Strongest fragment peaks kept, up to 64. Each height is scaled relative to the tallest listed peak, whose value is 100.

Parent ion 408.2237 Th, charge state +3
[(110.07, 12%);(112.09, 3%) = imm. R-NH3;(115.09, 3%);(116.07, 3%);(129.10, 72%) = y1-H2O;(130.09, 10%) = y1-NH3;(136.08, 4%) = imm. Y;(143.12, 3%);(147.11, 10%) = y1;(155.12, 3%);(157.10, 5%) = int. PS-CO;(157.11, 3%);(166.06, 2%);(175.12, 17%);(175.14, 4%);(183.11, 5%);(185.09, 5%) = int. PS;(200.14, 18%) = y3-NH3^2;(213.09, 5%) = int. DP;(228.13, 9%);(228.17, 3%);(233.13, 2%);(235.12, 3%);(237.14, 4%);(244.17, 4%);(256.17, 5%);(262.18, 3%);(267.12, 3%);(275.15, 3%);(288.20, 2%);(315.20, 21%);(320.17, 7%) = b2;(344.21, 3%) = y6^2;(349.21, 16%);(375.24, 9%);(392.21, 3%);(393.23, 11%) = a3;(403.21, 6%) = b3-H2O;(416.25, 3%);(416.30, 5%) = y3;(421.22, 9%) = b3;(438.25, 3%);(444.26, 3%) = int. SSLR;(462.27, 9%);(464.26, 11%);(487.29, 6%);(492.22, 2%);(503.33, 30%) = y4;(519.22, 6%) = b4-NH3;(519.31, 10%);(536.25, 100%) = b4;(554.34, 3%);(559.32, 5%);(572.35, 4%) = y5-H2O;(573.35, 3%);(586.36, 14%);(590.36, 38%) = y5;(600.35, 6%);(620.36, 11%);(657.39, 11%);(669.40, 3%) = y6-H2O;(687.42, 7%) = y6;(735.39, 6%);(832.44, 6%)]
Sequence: RYTDPSSLRK (confidence 99%)
Modified residues: none; Elemental formula: C52H87N17O17; Cleavages seen: 7 of 9; Measured neutral mass: 1221.649 Da

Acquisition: Taxonomy: Homo sapiens. Recorded for this sample: strain: HEK293T; material: cells; method: Q Exactive, data-dependent MS/MS. Proteolytic enzyme: trypsin. The technique used to fragment the peptides was HCD.